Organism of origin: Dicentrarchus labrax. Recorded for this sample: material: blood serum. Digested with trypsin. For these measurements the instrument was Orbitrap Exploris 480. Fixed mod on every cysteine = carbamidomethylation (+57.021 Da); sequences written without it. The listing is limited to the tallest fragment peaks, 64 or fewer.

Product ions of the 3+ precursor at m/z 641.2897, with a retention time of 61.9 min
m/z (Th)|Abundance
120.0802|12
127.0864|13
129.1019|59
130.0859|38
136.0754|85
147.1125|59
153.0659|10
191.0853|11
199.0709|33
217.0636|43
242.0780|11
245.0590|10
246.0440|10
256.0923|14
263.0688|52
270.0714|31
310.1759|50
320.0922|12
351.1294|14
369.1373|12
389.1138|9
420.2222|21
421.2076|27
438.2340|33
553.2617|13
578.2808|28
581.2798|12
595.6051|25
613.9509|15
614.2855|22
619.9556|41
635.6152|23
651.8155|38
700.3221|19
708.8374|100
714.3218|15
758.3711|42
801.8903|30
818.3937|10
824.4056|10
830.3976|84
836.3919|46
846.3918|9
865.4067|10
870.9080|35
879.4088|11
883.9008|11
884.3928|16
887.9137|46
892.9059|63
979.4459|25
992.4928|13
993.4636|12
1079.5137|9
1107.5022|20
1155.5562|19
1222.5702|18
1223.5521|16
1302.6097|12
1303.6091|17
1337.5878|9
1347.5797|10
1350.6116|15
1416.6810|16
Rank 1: M[+15.9949]DGSVNFYRPWDQYK
Confidence: confident
Formula: C87H120N22O26S
Precursor mass error: +0.4 ppm
Intensity explained: 65%
Cleavages seen: 13 of 14
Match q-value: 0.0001
Precursor neutral mass: 1920.847 Da
Order not shown by the fragments: P10-W11
Explained peaks:
ion	m/z
y1+	147.1125
y2+	310.1759
y3+	438.2340
y4+	553.2617
y6+	836.3919
y7+	992.4928
y8+	1155.5562
y8++	578.2808
y9++	651.8155
y10++	708.8374
y11++	758.3711
y12++	801.8903
y13++	830.3976
y14++	887.9137
b2+	263.0688
b3+	320.0922
y1-H2O+	129.1019
y1-NH3+	130.0859
y3-H2O+	420.2222
y3-NH3+	421.2076
y10-NH3++	700.3221
b2-CH4SO+	199.0709
b2-H2O+	245.0590
b3-CH4SO+	256.0923
b4-H2O+	389.1138
prec-CH4SO+++	619.9556
prec-NH3+++	635.6152
NFYR internal	581.2798
Imm-F	120.0802
Imm-Y	136.0754